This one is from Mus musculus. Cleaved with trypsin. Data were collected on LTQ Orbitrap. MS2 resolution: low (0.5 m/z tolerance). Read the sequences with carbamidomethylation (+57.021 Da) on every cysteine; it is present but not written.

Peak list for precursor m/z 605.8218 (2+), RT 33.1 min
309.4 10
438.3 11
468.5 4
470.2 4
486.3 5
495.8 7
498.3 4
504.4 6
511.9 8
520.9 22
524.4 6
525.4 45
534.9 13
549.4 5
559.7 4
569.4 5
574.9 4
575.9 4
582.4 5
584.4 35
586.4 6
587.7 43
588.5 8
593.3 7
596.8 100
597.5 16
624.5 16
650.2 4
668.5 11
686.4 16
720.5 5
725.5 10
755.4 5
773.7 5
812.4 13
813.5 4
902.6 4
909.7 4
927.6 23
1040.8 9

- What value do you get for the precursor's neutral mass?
  1209.629 Da = 2 × (m/z − 1.00728).

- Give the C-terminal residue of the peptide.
  Arginine, R.

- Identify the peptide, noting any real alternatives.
  1) GIIDSTVSEQR[Label:13C(6)] [0.99]

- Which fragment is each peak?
  309.4: y(2), 438.3: y(3), 525.4: y(4), 624.5: y(5), 725.5: y(6), 812.4: y(7), 927.6: y(8), 1040.8: y(9), 520.9: y(9) 2+, 486.3: b(5), 587.7: b(6), 686.4: b(7), 773.7: b(8), 902.6: b(9), 909.7: y(8)-H2O, 468.5: b(5)-H2O, 569.4: b(6)-H2O, 668.5: b(7)-H2O, 755.4: b(8)-H2O, 596.8: p-H2O 2+, 588.5: b(6) iso1, 813.5: y(7) iso1

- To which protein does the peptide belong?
  Plasma membrane calcium-transporting ATPase 1 (Atp2b1, G5E829), residues 779 to 789.

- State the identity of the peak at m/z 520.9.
  The peak at m/z 520.9 is y(9) 2+: the last 9 residues (IDSTVSEQR), charge 2+.